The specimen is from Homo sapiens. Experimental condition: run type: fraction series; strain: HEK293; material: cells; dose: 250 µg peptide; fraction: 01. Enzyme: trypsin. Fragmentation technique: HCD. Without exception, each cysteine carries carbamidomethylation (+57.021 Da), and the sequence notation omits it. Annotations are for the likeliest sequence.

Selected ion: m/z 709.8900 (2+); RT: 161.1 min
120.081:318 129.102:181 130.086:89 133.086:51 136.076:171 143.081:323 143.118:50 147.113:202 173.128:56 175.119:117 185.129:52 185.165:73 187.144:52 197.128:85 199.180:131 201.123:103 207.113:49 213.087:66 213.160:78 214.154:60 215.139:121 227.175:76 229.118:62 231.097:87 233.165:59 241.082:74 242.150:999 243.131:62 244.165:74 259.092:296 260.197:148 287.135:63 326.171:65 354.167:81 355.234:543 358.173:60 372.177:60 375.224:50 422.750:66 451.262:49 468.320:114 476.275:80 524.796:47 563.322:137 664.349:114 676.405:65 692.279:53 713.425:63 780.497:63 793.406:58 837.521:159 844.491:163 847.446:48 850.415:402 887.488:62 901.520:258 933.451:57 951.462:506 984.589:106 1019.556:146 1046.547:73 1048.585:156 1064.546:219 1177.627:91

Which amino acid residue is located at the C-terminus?
K (lysine).

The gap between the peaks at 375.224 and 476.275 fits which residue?
Gap of 101.051 observed, consistent with residue mass 101.048 for threonine (T).

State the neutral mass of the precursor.
Neutral mass = 2 × (m/z − 1.00728) = 1417.765 Da.

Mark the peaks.
  147.113 y1+ +K
  260.197 y2+ +L
  375.224 y3+ +D
  476.275 y4+ +T
  664.349 y6+ +TS
  850.415 y8+ +GE
  951.462 y9+ +T
  1064.546 y10+ +L
  1177.627 y11+ +L
  143.081 b1+ +(+43.01)-V
  242.150 b2+ +V
  355.234 b3+ +L
  468.320 b4+ +L
  129.102 y1-H2O+
  130.086 y1-NH3+
  933.451 y9-H2O+
  214.154 a2+
  185.165 int(VL-CO)
  187.144 int(LT-CO)
  197.128 int(LT-H2O)
  199.180 int(LL-CO)
  201.123 int(DL-CO)
  213.087 int(ET-H2O)
  213.160 int(VL)
  215.139 int(LT)
  227.175 int(LL)
  229.118 int(DL)
  231.097 int(ET)

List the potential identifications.
- (+43.01)-VVLLTGETSTDLK, 0.99

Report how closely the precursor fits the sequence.
The mass error is -0.7 ppm, as the calculated m/z is 709.8905.

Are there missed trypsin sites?
There are none.

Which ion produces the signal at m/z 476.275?
m/z 476.275 is due to y4+, that is, the last 4 residues (TDLK), charge 1+.

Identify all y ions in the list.
y1, y2, y3, y4, y6, y8, y9, y10 and y11.